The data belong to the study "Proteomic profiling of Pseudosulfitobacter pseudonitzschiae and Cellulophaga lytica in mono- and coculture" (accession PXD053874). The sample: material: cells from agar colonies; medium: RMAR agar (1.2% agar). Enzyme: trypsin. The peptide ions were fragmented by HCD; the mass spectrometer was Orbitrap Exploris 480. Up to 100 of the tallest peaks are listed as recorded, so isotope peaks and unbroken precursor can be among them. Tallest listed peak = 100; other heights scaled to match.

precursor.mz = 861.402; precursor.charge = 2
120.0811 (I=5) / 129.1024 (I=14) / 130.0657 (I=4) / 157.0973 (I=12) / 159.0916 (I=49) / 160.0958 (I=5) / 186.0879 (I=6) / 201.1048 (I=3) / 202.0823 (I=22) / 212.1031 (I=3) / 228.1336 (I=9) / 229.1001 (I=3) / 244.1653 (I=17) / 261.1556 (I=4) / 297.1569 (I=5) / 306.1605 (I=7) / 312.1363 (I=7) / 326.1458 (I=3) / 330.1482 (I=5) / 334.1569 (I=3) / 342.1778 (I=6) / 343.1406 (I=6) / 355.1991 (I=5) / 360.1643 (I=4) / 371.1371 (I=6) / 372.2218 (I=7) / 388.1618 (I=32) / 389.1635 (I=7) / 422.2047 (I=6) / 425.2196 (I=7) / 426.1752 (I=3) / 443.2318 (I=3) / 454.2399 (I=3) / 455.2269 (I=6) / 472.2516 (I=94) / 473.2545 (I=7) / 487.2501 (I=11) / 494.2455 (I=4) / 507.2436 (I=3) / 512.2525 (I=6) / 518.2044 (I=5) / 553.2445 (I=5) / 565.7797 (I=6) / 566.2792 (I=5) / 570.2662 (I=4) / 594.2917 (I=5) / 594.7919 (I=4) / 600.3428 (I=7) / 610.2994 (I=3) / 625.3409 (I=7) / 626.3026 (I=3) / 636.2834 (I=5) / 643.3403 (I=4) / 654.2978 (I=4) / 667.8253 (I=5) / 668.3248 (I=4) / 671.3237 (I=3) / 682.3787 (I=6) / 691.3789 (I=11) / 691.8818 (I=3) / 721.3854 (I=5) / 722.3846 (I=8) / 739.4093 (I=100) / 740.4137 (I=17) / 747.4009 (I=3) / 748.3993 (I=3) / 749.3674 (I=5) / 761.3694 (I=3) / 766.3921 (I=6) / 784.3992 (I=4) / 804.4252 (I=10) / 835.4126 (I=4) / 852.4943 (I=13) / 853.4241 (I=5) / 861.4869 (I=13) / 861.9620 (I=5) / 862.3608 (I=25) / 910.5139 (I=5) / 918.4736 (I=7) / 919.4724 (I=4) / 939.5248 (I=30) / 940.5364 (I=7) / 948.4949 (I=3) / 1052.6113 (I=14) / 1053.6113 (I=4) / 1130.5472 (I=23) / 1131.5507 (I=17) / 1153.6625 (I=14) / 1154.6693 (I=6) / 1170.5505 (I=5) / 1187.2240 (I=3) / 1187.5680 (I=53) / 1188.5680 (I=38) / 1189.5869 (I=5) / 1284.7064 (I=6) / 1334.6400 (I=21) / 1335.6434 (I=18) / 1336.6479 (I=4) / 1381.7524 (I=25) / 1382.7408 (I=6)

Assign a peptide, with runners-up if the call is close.
SNWFGPDNGFIDQPK (almost certain)

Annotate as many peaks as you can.
120.0811 [imm(F)] | 129.1024 [y1-H2O] | 159.0916 [imm(W)] | 160.0958 [imm(W) M+1] | 202.0823 [b2] | 244.1653 [y2] | 355.1991 [y3-NH3] | 360.1643 [a3] | 371.1371 [b3-NH3] | 372.2218 [y3] | 388.1618 [b3] | 389.1635 [b3 M+1] | 487.2501 [y4] | 518.2044 [b4-NH3] | 565.7797 [y10^2] | 566.2792 [y10^2 M+1] | 594.2917 [y11^2] | 594.7919 [y11^2 M+1] | 600.3428 [y5] | 667.8253 [y12^2] | 668.3248 [y12^2 M+1] | 747.4009 [y6] | 804.4252 [y7] | 918.4736 [y8] | 919.4724 [y8 M+1] | 1130.5472 [y10] | 1131.5507 [y10 M+1] | 1170.5505 [y11-NH3] | 1187.5680 [y11] | 1188.5680 [y11 M+1] | 1334.6400 [y12] | 1335.6434 [y12 M+1] | 1336.6479 [y12 M+2]
Apparently also in the isolation window: GVANPMTISIPGIPNNK (2+), giving 157.0973 [b2] | 228.1336 [b3] | 261.1556 [y2] | 342.1778 [b4] | 472.2516 [y4] | 739.4093 [y7] | 784.3992 [b8] | 852.4943 [y8] | 939.5248 [y9] | 1052.6113 [y10] | 1153.6625 [y11] | 1284.7064 [y12] | 1381.7524 [y13]